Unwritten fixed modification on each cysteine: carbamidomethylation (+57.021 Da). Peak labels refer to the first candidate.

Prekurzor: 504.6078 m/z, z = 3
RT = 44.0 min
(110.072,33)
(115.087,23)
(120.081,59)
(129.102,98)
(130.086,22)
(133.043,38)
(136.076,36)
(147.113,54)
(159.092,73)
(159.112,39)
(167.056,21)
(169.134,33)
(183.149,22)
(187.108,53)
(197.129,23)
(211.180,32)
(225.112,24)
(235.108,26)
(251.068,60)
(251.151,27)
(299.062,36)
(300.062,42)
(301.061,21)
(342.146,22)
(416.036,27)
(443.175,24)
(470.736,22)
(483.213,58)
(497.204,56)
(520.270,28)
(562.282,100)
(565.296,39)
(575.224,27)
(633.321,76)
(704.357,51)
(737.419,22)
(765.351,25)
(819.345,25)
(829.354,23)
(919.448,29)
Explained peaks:
147.113,y1
562.282,y5
633.321,y6
704.357,y7
919.448,y10
565.296,y12 2+
187.108,b2
737.419,b8
129.102,y1-H2O
130.086,y1-NH3
159.112,a2
Top candidate: VSPVPLSGAAAGTEQK, probability 0.99
Modified residues: none | Chemical formula: C65H110N18O23 | Monoisotopic mass: 1510.7991 Da | Precursor mass error: +1.6 ppm | Intensity explained: 38% | Bonds covered: 8 of 15 | Protein: Zinc finger protein 462 (ZNF462, Q96JM2) | Protein positions: 2171-2186 | Protein's organism: Homo sapiens

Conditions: The sample derives from Homo sapiens. The digest was prepared with trypsin. Which fragmentation method? HCD.